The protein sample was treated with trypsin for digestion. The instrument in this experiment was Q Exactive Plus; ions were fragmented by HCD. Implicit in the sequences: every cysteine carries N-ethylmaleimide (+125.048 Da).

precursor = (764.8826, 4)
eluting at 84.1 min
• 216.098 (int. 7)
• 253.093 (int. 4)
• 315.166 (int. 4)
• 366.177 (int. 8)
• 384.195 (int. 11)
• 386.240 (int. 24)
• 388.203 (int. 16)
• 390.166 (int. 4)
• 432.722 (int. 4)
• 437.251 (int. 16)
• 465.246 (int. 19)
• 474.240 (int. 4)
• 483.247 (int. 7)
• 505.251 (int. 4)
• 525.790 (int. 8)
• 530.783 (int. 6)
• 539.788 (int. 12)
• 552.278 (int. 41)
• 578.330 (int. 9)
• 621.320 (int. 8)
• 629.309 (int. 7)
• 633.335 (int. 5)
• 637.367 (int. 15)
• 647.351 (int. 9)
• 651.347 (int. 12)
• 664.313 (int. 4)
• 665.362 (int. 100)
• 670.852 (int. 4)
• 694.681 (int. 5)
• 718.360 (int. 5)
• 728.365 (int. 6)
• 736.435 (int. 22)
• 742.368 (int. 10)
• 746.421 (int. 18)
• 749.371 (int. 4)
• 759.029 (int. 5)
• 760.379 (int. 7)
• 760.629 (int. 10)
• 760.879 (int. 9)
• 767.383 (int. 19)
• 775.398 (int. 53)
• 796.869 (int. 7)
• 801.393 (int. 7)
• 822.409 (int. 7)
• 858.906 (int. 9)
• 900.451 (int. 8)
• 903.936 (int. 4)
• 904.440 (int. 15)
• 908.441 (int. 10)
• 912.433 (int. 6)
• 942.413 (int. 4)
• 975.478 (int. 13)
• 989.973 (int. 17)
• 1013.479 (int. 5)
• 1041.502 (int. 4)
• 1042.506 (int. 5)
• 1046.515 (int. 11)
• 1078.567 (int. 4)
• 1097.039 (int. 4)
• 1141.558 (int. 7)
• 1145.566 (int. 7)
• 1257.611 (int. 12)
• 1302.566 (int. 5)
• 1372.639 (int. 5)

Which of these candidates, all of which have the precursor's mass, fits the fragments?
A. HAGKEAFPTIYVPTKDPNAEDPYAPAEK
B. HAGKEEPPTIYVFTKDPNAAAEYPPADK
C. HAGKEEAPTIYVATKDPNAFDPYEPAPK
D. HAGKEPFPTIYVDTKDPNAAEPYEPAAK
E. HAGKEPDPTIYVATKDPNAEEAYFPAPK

Answer D: HAGKEPFPTIYVDTKDPNAAEPYEPAAK.

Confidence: very strong, 99%
Peak annotations: y4 = 386.240, y7 = 775.398, y7^2 = 388.203, y8 = 904.440, y9 = 975.478, y10 = 1046.515, y12 = 1257.611, y12^2 = 629.309, y13 = 1372.639, y15^2 = 801.393, y16^2 = 858.906, y17^2 = 908.441, y18^2 = 989.973, y20^2 = 1097.039, y21^2 = 1145.566, b7 = 767.383, b7^2 = 384.195, b8^2 = 432.722, b9^2 = 483.247, b10 = 1078.567, b10^2 = 539.788, b11^2 = 621.320, b12^2 = 670.852, b13^2 = 728.365, b16^2 = 900.451, b19^3 = 694.681, b20^3 = 718.360, b21^2 = 1141.558, b5-H2O = 505.251, b7-H2O = 749.371, b9-H2O^2 = 474.240, b10-H2O^2 = 530.783, parent-H2O^4 = 760.379, parent-NH3^4 = 760.629, internal GKE = 315.166, internal EPY = 390.166, parent-NH3^4 13C = 760.879